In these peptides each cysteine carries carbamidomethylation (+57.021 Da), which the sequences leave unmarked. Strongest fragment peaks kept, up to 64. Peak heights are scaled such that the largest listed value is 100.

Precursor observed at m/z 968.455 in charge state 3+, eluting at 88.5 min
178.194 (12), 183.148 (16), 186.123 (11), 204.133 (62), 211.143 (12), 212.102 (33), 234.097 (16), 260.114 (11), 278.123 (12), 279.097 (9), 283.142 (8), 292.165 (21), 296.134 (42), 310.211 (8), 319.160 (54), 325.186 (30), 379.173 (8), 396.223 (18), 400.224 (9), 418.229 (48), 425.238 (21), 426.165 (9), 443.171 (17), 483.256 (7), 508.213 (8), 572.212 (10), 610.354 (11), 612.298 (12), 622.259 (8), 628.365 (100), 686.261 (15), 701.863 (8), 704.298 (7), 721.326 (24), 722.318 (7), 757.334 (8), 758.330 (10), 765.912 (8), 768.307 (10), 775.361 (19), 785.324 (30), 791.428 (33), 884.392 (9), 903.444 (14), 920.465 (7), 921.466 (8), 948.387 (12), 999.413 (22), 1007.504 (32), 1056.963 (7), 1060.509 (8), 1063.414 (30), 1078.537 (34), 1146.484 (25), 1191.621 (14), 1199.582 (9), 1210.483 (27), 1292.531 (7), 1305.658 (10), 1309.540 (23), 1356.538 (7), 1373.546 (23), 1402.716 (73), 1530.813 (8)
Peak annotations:
| m/z | ion |
|---|---|
| 204.133 | y2 +GK |
| 319.160 | y3 +D |
| 418.229 | y4 +V |
| 628.365 | y6 +PI |
| 791.428 | y7 +Y |
| 920.465 | y8 +E |
| 1007.504 | y9 +S |
| 1078.537 | y10 +A |
| 1191.621 | y11 +L |
| 1305.658 | y12 +N |
| 1402.716 | y13 +P |
| 701.863 | y13(2+) |
| 1530.813 | y14 +K |
| 765.912 | y14(2+) |
| 296.134 | b3 +GTH |
| 443.171 | b4 +M[Oxidation] |
| 572.212 | b5 +E |
| 686.261 | b6 +N |
| 785.324 | b7 +V |
| 948.387 | b8 +Y |
| 1063.414 | b9 +D |
| 1210.483 | b10 +F |
| 1373.546 | b11 +Y |
| 1056.963 | b18(2+) |
| 186.123 | y2-18 |
| 610.354 | y6-18 |
| 903.444 | y8-17 |
| 278.123 | b3-18 |
| 379.173 | b4-64 |
| 508.213 | b5-64 |
| 622.259 | b6-64 |
| 721.326 | b7-64 |
| 884.392 | b8-64 |
| 999.413 | b9-64 |
| 1146.484 | b10-64 |
| 1309.540 | b11-64 |
| 183.148 | internal PI-28 |
| 211.143 | internal PI |
| 212.102 | internal PN |
| 279.097 | internal YD |
| 292.165 | internal YK |
| 310.211 | internal PIV |
| 325.186 | internal PNL |
| 396.223 | internal PNLA |
| 425.238 | internal PIVD |
| 426.165 | internal YDF |
| 483.256 | internal PNLAS |
| 612.298 | internal PNLASE |
| 921.466 | y8 isotope |
Sequence: GTHM[Oxidation]ENVYDFYKPNLASEYPIVDGK
Reliability: 99%
Other possibilities: n/a
Modified residues: oxidation on M4
Cleavages seen: 20 of 24
Protein's organism: Homo sapiens
Residues whose order the peaks leave open: G1-H3, P20-I21, G24-K25

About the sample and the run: The sample is from Homo sapiens. Sample conditions: material: retinal pigment epithelium, organelle-enriched fraction; clinical group: no AMD (Minnesota Grading System stage 1). Digest: trypsin. Instrument: Orbitrap Fusion Lumos.